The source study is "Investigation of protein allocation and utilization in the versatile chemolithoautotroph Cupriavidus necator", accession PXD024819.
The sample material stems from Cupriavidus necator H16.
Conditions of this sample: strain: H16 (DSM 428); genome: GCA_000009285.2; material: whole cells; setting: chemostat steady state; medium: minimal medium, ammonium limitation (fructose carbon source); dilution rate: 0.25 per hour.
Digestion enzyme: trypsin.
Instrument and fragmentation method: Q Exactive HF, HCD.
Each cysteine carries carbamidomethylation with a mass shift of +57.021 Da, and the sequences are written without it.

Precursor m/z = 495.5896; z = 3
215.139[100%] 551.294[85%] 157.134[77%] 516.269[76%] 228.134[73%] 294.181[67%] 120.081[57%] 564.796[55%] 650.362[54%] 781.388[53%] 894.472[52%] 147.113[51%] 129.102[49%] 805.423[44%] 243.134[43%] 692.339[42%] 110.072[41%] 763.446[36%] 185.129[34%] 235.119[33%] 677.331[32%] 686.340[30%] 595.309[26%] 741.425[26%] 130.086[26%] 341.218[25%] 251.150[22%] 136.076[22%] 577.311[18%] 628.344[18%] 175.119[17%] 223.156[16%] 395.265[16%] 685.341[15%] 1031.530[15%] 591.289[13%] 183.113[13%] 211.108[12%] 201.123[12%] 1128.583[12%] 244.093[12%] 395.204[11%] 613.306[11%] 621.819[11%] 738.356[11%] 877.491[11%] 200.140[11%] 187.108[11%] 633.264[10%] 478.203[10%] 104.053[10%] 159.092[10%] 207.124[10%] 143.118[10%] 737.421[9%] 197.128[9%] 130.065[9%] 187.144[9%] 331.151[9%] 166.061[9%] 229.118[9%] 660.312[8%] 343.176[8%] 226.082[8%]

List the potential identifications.
LENPHLWTAEFK (99%)

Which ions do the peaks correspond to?
mz,ion
110.07,imm H
120.08,imm F
129.10,y1-H2O
130.09,y1-NH3
147.11,y1
159.09,imm W
207.12,int(PH-CO)
215.14,a2
223.16,int(HL-CO)
226.08,int(EN-H2O)
235.12,int(PH)
243.13,b2
244.09,int(EN)
251.15,int(HL)
294.18,y2
478.20,int(ENPH)
516.27,y8 2+
564.80,y9 2+
591.29,b5
595.31,y5
613.31,y10-NH3 2+
621.82,y10 2+
677.33,y11-H2O 2+
686.34,y11 2+
781.39,y6
894.47,y7
1031.53,y8
1128.58,y9
Probable co-eluting peptide: LNLVGVGYR, 2+, precursor 495.79. Ions: y1 175.12, b2 228.13, b3 341.22, y3 395.20, y5 551.29, y6 650.36, y7 763.45, y8 877.49